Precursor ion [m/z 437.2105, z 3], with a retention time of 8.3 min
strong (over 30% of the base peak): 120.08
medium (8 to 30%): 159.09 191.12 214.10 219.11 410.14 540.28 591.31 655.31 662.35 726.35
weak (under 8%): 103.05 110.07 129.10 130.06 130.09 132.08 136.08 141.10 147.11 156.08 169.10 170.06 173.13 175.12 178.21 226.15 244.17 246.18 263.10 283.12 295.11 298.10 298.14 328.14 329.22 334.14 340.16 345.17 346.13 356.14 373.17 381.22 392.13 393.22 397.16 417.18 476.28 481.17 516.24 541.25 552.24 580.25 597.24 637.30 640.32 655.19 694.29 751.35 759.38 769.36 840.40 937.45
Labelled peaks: [(147.11, "y1 +K"), (244.17, "y2 +P"), (381.22, "y3 +H"), (191.12, "y3(2+)"), (640.32, "y5 +VC[Carbamidomethyl]"), (840.40, "y7 +AE"), (937.45, "y8 +P"), (373.17, "b2 +WW"), (541.25, "b4 +PA"), (769.36, "b6 +EV"), (129.10, "y1-H2O"), (130.09, "y1-NH3"), (226.15, "y2-H2O"), (751.35, "b6-H2O"), (345.17, "a2"), (655.31, "parent(2+)"), (298.14, "internal PAE"), (397.16, "internal VC[Carbamidomethyl]H"), (694.29, "internal PAEVC[Carbamidomethyl]H"), (110.07, "imm(H)"), (159.09, "imm(W)")]
ID: WWPAEVC[Carbamidomethyl]HPK
Assignment confidence: 0.99
Modifications: carbamidomethylation on C7; Monoisotopic mass: 1308.6074 Da; Mass error: +1.8 ppm; Cleavages seen: 8 of 9; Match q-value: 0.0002; Precursor neutral mass: 1308.610 Da; Order not shown by the fragments: none

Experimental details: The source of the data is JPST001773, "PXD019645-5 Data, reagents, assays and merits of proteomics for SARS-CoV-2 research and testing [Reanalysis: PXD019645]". Protease for the digest: trypsin. Source instrument: Orbitrap Fusion Lumos.